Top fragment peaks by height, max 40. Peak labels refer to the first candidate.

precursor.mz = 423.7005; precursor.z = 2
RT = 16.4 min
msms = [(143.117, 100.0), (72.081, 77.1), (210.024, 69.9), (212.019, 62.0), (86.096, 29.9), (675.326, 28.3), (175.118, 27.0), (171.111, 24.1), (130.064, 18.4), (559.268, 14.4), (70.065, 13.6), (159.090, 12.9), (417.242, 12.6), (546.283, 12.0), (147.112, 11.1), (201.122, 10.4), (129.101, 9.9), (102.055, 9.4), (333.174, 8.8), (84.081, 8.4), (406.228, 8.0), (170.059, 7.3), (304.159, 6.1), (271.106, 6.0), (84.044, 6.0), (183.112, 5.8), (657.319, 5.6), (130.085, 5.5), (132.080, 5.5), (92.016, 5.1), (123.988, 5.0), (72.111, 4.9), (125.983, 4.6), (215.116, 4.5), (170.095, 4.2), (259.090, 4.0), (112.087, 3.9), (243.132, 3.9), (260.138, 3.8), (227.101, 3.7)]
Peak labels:
147.112: y1
333.174: y3
559.268: y5
129.101: y1-H2O
130.085: y1-NH3
260.138: a2
70.065: immonium P
84.044: immonium E-H2O
84.081: immonium K-NH3
102.055: immonium E
159.090: immonium W
Candidate sequences: {"WTPEGEK": "fairly confident"}
Molecular formula: C38H55N9O13
Theoretical neutral mass: 845.3919 Da
Cleavages seen: 3 of 6
Observed mass: 845.386 Da

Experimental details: This one is from Nitrospira moscoviensis. Conditions of this sample: run type: fraction series; strain: M-1; genome: NZ_CP011801.1; material: cells; medium: NOB mineral salts medium with nitrite; setting: membrane bioreactor, steady state; extract: soluble protein fraction, high pH reversed-phase fractionated; fraction: high pH fraction 1. Protease: trypsin. Instrument = Q Exactive.